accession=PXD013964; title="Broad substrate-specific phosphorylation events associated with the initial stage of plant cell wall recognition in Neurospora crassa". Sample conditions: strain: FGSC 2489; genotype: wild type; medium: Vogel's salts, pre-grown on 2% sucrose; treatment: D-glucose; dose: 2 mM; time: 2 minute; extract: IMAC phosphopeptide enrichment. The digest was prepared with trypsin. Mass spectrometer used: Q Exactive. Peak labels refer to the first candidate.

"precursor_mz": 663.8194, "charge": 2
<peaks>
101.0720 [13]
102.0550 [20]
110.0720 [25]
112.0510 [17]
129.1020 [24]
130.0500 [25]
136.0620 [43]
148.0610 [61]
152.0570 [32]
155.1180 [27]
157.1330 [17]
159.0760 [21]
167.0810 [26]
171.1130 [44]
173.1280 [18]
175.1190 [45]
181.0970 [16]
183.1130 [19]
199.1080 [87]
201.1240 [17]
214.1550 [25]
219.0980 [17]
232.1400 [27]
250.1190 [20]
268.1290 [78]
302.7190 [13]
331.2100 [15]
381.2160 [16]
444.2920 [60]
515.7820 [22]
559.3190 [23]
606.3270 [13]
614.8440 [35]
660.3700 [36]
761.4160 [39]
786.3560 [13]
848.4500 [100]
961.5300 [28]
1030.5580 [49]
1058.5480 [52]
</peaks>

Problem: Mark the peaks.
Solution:
* 175.1190 = y1 +R
* 232.1400 = y2 +G
* 331.2100 = y3 +V
* 444.2920 = y4 +L
* 559.3190 = y5 +D
* 660.3700 = y6 +T
* 761.4160 = y7 +T
* 381.2160 = y7++
* 848.4500 = y8 +S
* 961.5300 = y9 +I
* 199.1080 = b2 +TP
* 1030.5580 = y10-H3PO4
* 515.7820 = y10-H3PO4++
* 181.0970 = b2-H2O
* 268.1290 = b3-H3PO4
* 171.1130 = a2
* 173.1280 = int. IS-CO
* 183.1130 = int. IS-H2O
* 201.1240 = int. IS

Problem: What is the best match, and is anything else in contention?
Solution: TPS[Phospho]ISTTDLVGR, firm, 99%

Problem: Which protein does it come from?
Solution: ethanolamine-phosphate cytidylyltransferase (NCU04289, Q1K782), residues 138 to 149.

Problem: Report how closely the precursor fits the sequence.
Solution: The deviation from the calculated m/z of 663.8187 is +1.1 ppm.